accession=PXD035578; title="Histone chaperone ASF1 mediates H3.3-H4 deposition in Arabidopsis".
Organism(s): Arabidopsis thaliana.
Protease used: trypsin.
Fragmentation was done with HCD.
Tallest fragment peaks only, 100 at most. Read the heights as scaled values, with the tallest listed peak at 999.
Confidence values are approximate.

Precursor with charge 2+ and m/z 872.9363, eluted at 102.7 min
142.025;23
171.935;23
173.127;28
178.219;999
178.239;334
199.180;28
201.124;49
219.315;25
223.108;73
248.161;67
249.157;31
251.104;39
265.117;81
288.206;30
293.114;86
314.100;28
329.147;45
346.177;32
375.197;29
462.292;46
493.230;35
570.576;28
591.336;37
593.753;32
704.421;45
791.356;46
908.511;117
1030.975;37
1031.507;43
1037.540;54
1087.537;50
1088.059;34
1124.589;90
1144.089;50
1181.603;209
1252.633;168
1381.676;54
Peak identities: 248.161 y2+, 462.292 y4+, 591.336 y5+, 704.421 y6+, 908.511 y8+, 1037.540 y9+, 1124.589 y10+, 1181.603 y11+, 1252.633 y12+, 1381.676 y13+, 201.124 b2+, 493.230 b4+, 346.177 b3-H2O+, 173.127 a2+
Match: LSYEAGSEGFLETITK
Match confidence: firm
Molecular formula: C78H121N17O28
Matched intensity: 32%
Backbone bonds with an ion: 11 of 15
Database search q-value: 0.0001
Neutral mass: 1743.858 Da
Residues whose order the peaks leave open: L1-S2, G9-F10, T13-I14, T15-K16